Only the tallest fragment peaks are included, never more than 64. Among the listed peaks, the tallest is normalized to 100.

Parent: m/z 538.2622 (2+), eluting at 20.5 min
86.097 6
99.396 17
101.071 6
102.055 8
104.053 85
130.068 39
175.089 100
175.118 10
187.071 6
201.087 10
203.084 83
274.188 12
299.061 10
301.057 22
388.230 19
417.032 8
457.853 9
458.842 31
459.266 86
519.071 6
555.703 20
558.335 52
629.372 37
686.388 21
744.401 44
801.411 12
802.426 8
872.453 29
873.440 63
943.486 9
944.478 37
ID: MAEDAVANVR
Confidence: almost certain, 99%
Other candidates: none close
Mods: none
Molecular formula: C43H74N14O16S
Share of listed intensity explained: 72%
Bond coverage: 9 of 9
Organism: Xenopus laevis
Peak assignments: 102.055 is imm(E), 104.053 is imm(M), 175.089 is a2, 175.118 is y1, 187.071 is internal DA, 201.087 is internal AE, 203.084 is b2, 274.188 is y2, 388.230 is y3, 459.266 is y4, 558.335 is y5, 629.372 is y6, 744.401 is y7, 873.440 is y8, 944.478 is y9

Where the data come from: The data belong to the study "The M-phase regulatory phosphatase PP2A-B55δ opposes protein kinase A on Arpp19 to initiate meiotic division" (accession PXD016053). The sample was obtained from Xenopus laevis. The protease here was trypsin. The data come from Q Exactive Plus.